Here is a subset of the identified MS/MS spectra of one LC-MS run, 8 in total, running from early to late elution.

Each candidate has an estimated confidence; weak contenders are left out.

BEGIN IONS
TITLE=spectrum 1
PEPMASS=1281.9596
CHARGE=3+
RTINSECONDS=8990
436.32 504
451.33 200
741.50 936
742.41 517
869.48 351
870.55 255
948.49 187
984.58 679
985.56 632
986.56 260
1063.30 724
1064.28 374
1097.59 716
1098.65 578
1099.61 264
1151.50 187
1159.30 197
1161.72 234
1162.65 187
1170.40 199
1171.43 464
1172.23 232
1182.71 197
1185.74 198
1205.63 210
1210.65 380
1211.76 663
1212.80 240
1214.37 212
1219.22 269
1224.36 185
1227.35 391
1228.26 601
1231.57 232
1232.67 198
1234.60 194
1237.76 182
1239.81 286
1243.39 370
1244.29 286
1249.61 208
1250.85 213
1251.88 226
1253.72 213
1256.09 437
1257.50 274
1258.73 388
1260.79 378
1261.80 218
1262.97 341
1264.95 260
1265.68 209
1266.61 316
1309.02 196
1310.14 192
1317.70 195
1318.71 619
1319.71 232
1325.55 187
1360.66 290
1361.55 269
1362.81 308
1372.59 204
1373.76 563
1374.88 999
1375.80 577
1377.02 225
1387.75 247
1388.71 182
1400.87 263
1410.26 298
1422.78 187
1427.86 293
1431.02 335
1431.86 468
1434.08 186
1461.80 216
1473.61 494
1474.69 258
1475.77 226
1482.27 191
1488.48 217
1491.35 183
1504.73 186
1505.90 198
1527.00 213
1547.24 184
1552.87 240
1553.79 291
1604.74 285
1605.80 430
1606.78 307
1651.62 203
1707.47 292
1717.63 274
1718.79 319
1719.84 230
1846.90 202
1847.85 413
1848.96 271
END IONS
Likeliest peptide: [TMTpro]-MPGQTEDPAELMLENYDTMYLLDQPVLEQR, high, 90%
Explained peaks: b(1)+ = 436.32, y(6)+ = 741.50, y(6)+ isotope = 742.41, y(7)+ = 869.48, b(6)+ = 948.49, y(8)+ = 984.58, b(7)+ = 1063.30, y(9)+ = 1097.59, y(9)+ isotope = 1098.65, b(18)-H2O++ = 1161.72, b(18)++ = 1170.40, y(10)+ = 1210.65, b(9)+ = 1231.57, b(9)+ isotope = 1232.67, b(20)++ = 1317.70, b(10)+ = 1360.66, b(10)+ isotope = 1361.55, y(11)+ = 1373.76, b(22)++ = 1431.02, b(11)+ = 1473.61, b(11)+ isotope = 1474.69, b(23)++ = 1488.48, y(12)+ = 1504.73, y(12)+ isotope = 1505.90, b(12)+ = 1604.74, y(13)+ = 1605.80, y(13)+ isotope = 1606.78, b(14)+ = 1846.90

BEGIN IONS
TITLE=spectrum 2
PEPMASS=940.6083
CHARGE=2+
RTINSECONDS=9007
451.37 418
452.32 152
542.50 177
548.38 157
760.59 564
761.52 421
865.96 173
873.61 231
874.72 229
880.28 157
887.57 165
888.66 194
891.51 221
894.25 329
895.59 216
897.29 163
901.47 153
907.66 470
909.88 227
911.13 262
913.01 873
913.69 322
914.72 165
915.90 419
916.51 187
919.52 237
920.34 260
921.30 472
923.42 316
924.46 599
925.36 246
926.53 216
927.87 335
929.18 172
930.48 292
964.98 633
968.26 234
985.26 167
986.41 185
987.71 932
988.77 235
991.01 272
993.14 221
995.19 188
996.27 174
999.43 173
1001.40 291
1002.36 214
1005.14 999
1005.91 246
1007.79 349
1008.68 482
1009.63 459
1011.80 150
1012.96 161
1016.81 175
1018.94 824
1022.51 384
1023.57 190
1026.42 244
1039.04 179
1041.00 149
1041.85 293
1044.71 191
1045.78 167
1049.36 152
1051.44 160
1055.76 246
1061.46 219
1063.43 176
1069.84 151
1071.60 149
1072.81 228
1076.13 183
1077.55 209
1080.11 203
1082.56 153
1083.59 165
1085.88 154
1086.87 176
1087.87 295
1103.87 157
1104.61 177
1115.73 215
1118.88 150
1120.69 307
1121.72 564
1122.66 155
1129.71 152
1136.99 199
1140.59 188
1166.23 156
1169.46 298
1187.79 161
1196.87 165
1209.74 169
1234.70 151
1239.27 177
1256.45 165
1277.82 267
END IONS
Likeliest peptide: [TMTpro]-FLTEVLLPIVK[TMTpro], high, 90%
Explained peaks: y(1)+ = 451.37, b(1)+ = 452.32, y(4)+ = 760.59, y(5)+ = 873.61, b(6)+ = 1007.79, y(7)+ = 1085.88, b(7)+ = 1120.69, y(8)-H2O+ = 1196.87

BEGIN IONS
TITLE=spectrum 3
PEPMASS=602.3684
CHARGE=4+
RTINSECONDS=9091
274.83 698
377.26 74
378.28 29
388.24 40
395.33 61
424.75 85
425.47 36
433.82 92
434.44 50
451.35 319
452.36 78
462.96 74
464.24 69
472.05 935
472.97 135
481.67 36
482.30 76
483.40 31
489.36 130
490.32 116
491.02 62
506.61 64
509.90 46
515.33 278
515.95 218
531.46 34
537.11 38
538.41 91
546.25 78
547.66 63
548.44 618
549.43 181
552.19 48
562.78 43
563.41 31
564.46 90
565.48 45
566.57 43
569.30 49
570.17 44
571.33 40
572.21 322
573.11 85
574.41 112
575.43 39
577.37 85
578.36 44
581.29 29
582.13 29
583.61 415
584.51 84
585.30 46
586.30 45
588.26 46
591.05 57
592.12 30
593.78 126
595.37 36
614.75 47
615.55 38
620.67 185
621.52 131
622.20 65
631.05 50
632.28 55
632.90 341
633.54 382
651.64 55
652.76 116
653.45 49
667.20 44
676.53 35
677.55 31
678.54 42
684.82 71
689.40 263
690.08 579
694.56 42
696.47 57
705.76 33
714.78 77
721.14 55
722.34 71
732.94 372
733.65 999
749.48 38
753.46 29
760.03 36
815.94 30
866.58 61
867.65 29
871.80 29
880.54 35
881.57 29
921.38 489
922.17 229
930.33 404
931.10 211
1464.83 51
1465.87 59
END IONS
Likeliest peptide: [TMTpro]-ISFTILDAVISPPTVPK[TMTpro], very high, 99%
Explained peaks: y(2)++ = 274.83, b(5)++ = 433.82, y(1)+ = 451.35, y(1)+ isotope = 452.36, y(6)++ = 472.05, y(7)++ = 515.33, y(2)+ = 548.44, y(2)+ isotope = 549.43, y(8)++ = 572.21, b(8)-H2O++ = 574.41, b(8)++ = 583.61, b(9)++ = 632.90, b(10)++ = 689.40, b(11)++ = 732.94, b(4)+ = 753.46, b(5)+ = 866.58, b(5)+ isotope = 867.65, b(14)++ = 880.54, b(15)-H2O++ = 921.38, b(15)++ = 930.33, b(11)+ = 1464.83

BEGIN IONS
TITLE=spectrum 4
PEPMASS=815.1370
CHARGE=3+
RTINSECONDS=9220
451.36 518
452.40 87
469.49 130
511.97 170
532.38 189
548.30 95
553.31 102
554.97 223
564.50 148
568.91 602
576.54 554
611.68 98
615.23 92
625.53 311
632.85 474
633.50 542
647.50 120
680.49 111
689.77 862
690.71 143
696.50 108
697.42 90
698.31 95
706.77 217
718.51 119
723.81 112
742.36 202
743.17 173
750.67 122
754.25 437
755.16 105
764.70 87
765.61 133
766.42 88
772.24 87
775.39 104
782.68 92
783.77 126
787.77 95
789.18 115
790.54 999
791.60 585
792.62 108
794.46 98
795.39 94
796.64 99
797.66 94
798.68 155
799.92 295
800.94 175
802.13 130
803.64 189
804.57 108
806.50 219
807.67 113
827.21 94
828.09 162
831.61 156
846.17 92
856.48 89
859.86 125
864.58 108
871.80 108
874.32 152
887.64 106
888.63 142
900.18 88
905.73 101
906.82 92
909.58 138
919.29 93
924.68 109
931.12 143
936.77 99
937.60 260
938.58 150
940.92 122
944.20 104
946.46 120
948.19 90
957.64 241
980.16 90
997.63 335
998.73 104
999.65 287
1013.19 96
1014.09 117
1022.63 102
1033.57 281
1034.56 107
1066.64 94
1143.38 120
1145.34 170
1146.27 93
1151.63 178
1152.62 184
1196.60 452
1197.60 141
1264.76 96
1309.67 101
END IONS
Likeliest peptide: [TMTpro]-VVQDYLEILEFPELK[TMTpro], high, 90%
Explained peaks: y(1)+ = 451.36, y(1)+ isotope = 452.40, y(2)+ = 564.50, b(7)++ = 576.54, b(8)++ = 632.85, b(9)++ = 689.77, b(10)++ = 754.25, y(4)+ = 790.54, y(4)+ isotope = 791.60, b(5)+ = 909.58, y(5)+ = 937.60, y(5)+ isotope = 938.58, b(6)+ = 1022.63, y(6)+ = 1066.64, b(7)+ = 1151.63, b(8)+ = 1264.76

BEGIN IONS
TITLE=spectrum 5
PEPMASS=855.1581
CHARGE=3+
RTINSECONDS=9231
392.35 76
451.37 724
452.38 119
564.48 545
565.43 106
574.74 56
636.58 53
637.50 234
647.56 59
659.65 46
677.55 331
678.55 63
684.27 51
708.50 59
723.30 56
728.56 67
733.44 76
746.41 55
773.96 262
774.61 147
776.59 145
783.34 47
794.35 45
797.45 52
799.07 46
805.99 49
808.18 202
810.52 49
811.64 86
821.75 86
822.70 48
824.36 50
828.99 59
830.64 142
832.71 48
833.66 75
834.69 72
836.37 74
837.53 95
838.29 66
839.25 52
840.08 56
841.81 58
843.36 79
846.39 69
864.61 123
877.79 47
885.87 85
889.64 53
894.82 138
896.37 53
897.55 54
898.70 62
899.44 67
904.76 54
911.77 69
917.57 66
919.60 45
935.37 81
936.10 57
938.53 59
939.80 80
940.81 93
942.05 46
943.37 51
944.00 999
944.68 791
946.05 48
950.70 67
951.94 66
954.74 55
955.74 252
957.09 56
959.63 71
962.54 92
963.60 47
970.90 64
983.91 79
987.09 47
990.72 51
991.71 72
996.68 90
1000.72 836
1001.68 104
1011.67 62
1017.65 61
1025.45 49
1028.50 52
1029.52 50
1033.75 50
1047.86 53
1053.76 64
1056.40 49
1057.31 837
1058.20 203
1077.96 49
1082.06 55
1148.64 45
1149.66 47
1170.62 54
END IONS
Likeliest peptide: [TMTpro]-SPEDPQVLDNFLQVLIK[TMTpro], very high, 99%
Explained peaks: b(1)+ = 392.35, y(1)+ = 451.37, y(1)+ isotope = 452.38, y(2)+ = 564.48, y(2)+ isotope = 565.43, y(3)+ = 677.55, y(3)+ isotope = 678.55, b(4)+ = 733.44, b(11)++ = 773.96, y(4)+ = 776.59, b(12)-H2O++ = 821.75, b(12)++ = 830.64, b(13)++ = 894.82, y(5)+ = 904.76, b(14)++ = 944.00, b(15)++ = 1000.72, y(6)+ = 1017.65, b(16)++ = 1057.31, b(8)+ = 1170.62

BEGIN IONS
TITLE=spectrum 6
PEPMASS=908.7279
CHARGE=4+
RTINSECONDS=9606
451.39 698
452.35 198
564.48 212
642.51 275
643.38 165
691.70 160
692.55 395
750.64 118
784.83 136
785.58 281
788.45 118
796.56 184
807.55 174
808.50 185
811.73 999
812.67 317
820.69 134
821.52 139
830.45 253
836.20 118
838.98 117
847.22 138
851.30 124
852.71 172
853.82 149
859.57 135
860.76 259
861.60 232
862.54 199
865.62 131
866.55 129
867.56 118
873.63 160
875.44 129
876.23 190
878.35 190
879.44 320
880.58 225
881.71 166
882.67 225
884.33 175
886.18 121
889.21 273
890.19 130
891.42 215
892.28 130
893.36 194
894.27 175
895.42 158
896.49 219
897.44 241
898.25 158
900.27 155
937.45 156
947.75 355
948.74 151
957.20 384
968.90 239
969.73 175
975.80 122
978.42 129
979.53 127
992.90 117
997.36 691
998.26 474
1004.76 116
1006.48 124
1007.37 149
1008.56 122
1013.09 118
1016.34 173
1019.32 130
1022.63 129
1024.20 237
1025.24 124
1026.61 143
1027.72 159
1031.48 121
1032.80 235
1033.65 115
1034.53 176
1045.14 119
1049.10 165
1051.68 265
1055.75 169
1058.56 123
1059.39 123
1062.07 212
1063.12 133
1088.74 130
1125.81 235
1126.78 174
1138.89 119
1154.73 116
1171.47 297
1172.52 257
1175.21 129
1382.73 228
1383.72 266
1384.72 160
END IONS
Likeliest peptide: [TMTpro]-FNLAEFQEVWQQSVPEGMVTSLDQLK[TMTpro], very high, 99%
Explained peaks: y(1)+ = 451.39, y(2)+ = 564.48, y(3)+ = 692.55, y(4)+ = 807.55, y(12)++ = 811.73, b(5)+ = 879.44, b(5)+ isotope = 880.58, b(13)-H2O++ = 947.75, y(15)++ = 968.90, b(14)-H2O++ = 997.36, b(6)+ = 1026.61, y(16)++ = 1032.80, y(17)++ = 1125.81, b(7)+ = 1154.73, y(18)++ = 1175.21, b(9)+ = 1382.73

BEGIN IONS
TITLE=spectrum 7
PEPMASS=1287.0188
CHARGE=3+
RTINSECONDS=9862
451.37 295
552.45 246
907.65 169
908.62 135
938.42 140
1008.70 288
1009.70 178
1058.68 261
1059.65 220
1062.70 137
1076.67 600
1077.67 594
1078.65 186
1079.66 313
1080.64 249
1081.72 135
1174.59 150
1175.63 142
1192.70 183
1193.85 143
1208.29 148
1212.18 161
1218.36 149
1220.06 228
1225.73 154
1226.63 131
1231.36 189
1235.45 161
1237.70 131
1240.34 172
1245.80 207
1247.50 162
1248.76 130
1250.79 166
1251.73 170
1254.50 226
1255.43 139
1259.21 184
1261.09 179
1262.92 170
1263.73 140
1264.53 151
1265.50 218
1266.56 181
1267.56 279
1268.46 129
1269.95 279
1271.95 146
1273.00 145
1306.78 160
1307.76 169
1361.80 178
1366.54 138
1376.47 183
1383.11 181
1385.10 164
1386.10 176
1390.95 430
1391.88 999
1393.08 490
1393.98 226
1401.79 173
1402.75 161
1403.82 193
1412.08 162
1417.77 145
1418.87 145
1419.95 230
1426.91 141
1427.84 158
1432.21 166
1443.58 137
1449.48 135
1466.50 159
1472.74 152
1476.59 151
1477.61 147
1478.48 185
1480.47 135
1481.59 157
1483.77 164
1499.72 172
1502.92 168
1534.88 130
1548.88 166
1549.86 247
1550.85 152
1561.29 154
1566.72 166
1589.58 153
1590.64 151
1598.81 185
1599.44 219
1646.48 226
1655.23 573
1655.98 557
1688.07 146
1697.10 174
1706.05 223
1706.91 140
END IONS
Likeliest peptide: [TMTpro]-DNQLTSLPLDFGTWTSMVELNLATNQLTK[TMTpro], high, 90%
Explained peaks: y(1)+ = 451.37, y(2)+ = 552.45, y(5)+ = 907.65, y(6)+ = 1008.70, y(6)+ isotope = 1009.70, b(7)-H2O+ = 1058.68, y(7)-NH3+ = 1062.70, b(7)+ = 1076.67, y(7)+ = 1079.66, y(7)+ isotope = 1080.64, y(8)+ = 1192.70, y(8)+ isotope = 1193.85, y(9)+ = 1306.78, b(22)++ = 1390.95, b(10)+ = 1401.79, b(10)+ isotope = 1402.75, y(10)+ = 1419.95, b(11)+ or y(11)+ = 1548.88, y(26)++ = 1599.44

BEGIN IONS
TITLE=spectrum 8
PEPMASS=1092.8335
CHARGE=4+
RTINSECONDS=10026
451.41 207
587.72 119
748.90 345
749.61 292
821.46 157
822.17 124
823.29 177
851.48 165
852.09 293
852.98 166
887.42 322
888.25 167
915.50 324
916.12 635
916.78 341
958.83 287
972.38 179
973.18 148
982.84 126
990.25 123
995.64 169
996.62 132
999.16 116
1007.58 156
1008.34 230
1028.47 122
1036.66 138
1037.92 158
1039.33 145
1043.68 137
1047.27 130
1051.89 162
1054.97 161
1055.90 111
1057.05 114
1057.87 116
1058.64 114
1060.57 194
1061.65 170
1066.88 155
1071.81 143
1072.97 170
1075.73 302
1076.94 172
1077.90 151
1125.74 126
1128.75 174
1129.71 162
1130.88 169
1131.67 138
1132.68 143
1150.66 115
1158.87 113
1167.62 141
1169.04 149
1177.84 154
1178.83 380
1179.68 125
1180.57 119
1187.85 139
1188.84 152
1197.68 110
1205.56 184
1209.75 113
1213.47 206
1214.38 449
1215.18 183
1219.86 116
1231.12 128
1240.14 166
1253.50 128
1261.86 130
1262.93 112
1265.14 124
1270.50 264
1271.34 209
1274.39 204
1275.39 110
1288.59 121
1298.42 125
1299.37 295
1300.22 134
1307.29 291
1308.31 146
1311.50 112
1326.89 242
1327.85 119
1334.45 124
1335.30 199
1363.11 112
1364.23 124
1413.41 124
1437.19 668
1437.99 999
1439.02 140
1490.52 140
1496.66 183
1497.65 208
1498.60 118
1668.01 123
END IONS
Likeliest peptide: [TMTpro]-M[Oxidation]DGGSGGLGSGDNAPTTEALFVALGAGVTALSHPLLYVK[TMTpro], high, 90%
Explained peaks: y(1)+ = 451.41, b(14)++ = 748.90, y(14)++ = 887.42, y(15)++ = 915.50, y(6)+ = 1036.66, b(20)++ = 1054.97, b(21)++ = 1128.75, y(19)++ = 1130.88, b(12)+ = 1311.50, b(26)++ = 1334.45, y(25)++ = 1437.19, b(14)+ = 1496.66, b(14)+ isotope = 1497.65

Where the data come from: Sample: Homo sapiens. HEK293T cells were subjected to Torin1 treatment or withdrawal of single amino acids, and newly synthesized proteins were labelled with azidohomoalanine, enriched on streptavidin and quantified by TMTpro 16plex. Sample conditions: strain: HEK293T; material: cultured cells; extract: AHA-labelled newly synthesized proteins, streptavidin enrichment. Digestion enzyme: trypsin. The fragmentation method was CID, and the measurements were made on Orbitrap Fusion Lumos. The fragment scans are low resolution (about ±0.5 m/z).